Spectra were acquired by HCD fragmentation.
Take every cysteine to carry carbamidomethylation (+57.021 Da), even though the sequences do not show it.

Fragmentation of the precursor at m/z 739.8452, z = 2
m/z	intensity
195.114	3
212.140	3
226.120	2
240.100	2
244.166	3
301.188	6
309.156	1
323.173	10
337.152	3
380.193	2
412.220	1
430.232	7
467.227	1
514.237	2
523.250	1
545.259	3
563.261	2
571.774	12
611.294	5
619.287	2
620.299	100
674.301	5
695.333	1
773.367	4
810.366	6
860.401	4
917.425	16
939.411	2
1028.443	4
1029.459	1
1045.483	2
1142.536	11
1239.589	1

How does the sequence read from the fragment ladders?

Precursor (2+) at m/z 739.8452: neutral mass 1477.676 Da.

Reading the y ions from the C-terminus, with water plus a proton (19.018) as the start:
y2 244.166: +225.148 = tentatively K + P, order unknown
y3 301.188: +57.022 = G
y4 430.232: +129.044 = E
y5 545.259: +115.027 = D
y6 674.301: +129.042 = E
y7 773.367: +99.066 = V
y8 860.401: +87.034 = S
y9 917.425: +57.024 = G
y10 1045.483: +128.058 = Q
y11 1142.536: +97.053 = P
y12 1239.589: +97.053 = P
From the final y ion to the whole peptide (MH+): 239.09 = an unread stretch

b series, N-terminal residue first, counted from a proton (1.007):
b 240.100: +239.093 = an unread stretch
b 337.152: +97.052 = P
b 619.287: +282.135 = an unread stretch

Partial sequence: [239.093 Da]PPQGSVEDEG[225.148 Da].

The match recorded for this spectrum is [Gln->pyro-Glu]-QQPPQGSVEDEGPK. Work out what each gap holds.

- [Gln->pyro-Glu]-QQ: calculated 239.091, observed 239.093
- PK: calculated 225.148, observed 225.148
Its calculated mass is 1477.669 Da, and the precursor gives 1477.676.

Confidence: firm
Ions assigned: {"620.299": "y12++", "917.425": "y9+", "571.774": "y11++", "1142.536": "y11+", "323.173": "int(QPP)", "430.232": "y4+", "301.188": "y3+", "611.294": "y12-H2O++", "674.301": "y6+", "773.367": "y7+", "860.401": "y8+", "545.259": "y5+", "244.166": "y2+", "337.152": "b3+", "195.114": "int(PP)", "240.100": "b2+", "380.193": "int(PPQG)", "226.120": "int(QP)", "514.237": "y10-H2O++", "1045.483": "y10+", "563.261": "y11-NH3++", "619.287": "b6+", "412.220": "y4-H2O+", "309.156": "a3+", "467.227": "int(PPQGS)", "1239.589": "y12+", "523.250": "y10++"}